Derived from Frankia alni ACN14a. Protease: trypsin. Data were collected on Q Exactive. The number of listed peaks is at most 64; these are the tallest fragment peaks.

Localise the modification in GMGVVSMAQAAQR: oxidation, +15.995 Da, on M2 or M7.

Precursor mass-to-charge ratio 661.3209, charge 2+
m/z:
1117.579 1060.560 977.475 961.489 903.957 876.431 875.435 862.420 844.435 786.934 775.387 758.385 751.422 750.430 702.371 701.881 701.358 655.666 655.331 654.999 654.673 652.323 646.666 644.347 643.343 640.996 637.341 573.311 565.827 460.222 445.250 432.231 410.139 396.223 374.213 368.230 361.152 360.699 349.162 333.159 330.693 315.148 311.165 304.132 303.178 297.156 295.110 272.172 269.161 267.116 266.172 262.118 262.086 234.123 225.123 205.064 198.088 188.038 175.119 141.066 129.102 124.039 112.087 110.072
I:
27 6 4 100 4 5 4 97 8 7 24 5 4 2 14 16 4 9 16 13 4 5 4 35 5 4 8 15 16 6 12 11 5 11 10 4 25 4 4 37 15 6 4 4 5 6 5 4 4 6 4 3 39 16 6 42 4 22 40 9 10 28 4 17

The ions b2 at 205.064, y8 at 862.420 and y9 at 961.489 fit M2 and not M7. It sits on M2: GM[Oxidation]GVVSMAQAAQR.

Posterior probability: 0.99
Fragment annotation:
112.09 → immonium R-17
141.07 → b2-64
175.12 → y1
198.09 → b3-64
205.06 → b2
262.09 → b3
297.16 → b4-64
303.18 → y2
304.13 → int(M[Oxidation]GV)
333.16 → a4
361.15 → b4
374.21 → y3
396.22 → b5-64
432.23 → a5
445.25 → y4
460.22 → b5
573.31 → y5
644.35 → y6
775.39 → y7
862.42 → y8
961.49 → y9
1060.56 → y10
1117.58 → y11